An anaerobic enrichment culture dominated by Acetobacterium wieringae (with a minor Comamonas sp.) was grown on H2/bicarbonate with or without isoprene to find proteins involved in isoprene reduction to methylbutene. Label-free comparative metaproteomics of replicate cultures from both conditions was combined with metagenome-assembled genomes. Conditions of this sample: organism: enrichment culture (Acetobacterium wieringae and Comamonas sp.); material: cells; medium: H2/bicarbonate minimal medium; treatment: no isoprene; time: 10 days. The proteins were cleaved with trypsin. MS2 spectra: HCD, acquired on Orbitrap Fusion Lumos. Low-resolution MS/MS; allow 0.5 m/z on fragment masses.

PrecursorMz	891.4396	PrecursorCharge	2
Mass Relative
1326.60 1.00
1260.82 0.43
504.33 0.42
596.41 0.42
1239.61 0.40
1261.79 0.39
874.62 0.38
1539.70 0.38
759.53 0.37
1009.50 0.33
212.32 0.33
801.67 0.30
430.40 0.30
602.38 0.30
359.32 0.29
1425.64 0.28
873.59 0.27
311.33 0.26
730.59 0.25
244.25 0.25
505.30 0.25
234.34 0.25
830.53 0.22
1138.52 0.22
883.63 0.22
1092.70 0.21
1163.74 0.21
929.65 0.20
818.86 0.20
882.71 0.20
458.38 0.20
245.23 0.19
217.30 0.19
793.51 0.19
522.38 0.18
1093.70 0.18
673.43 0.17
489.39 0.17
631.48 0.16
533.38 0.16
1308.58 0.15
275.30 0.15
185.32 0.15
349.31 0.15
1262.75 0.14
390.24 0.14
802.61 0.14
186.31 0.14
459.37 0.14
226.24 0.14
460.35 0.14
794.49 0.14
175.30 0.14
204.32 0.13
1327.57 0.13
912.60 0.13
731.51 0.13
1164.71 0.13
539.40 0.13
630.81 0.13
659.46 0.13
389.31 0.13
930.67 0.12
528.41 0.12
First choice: QDYDPAYQAGALTLAGK
Confidence: near certain, 99%
PTMs: none; Chemical formula: C79H120N20O27; Calculated mass: 1780.8632 Da; Precursor error: +0.8 ppm; Matched intensity: 36%; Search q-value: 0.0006; Order not shown by the fragments: Q1-D2, Y3-D4, G10-L12, T13-L14, G16-K17
Peak identities:
1260.82 y13
504.33 b4-H2O
1261.79 y13 isotope
801.67 y9
602.38 b5-NH3 or y6
730.59 y8
244.25 b2
1092.70 y11
1163.74 y12
929.65 y10
882.71 prec-H2O 2+
522.38 b4
1093.70 y11 isotope
673.43 b6-NH3 or y7
489.39 y5
275.30 y3
390.24 b3-NH3
802.61 y9 isotope
226.24 b2-H2O
204.32 y2
912.60 y10-NH3
731.51 y8 isotope
1164.71 y12 isotope
389.31 b3-H2O
930.67 y10 isotope